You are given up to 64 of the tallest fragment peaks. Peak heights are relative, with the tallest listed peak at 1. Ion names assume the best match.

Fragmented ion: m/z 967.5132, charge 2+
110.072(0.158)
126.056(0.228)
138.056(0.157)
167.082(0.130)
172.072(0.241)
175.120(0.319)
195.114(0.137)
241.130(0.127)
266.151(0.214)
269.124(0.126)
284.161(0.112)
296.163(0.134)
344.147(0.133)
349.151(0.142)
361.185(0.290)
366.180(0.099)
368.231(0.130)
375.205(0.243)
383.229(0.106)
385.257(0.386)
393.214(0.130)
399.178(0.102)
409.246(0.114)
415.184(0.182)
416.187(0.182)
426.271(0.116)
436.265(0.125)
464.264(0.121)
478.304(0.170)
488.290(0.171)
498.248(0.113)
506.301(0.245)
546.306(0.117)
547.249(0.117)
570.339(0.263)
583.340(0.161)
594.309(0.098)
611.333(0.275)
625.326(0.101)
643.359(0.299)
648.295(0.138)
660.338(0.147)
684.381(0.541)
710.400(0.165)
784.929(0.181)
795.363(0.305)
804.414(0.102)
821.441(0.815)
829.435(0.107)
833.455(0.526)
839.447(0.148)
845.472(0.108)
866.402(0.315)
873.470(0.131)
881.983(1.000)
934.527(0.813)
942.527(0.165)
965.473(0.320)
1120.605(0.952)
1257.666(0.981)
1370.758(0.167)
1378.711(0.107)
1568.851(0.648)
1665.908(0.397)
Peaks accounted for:
175.120 → y1
385.257 → y3
570.339 → y5
684.381 → y6
821.441 → y7
934.527 → y8
1120.605 → y9
1257.666 → y10
1370.758 → y11
1568.851 → y13
784.929 → y13 2+
1665.908 → y14
833.455 → y14 2+
881.983 → y15 2+
172.072 → b2
269.124 → b3
366.180 → b4
368.231 → y3-NH3
804.414 → y7-NH3
873.470 → y15-NH3 2+
349.151 → b4-NH3
547.249 → b6-NH3
660.338 → b7-NH3
241.130 → a3
195.114 → int(PP)
296.163 → int(PPT)
393.214 → int(PPPT)
409.246 → int(PPTL)
506.301 → int(PPPTL)
546.306 → int(PPTLH)
643.359 → int(PPPTLH)
110.072 → immonium H
Possible peptides:
1. GNPPPTLHWLHNGQPLR, probability 99%
Elemental formula: C88H132N28O22; Calculated mass: 1933.0071 Da; Precursor mass error: +2.5 ppm; Explained intensity: 66%; Backbone bonds with an ion: 12 of 16; Protein match: NT-3 growth factor receptor (NTRK3, Q16288); Residues: 327-343; Species: Homo sapiens; Neutral mass: 1933.012 Da

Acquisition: Sample source (organism): Homo sapiens. The enzyme used for digestion was trypsin. Fragmentation mode: HCD.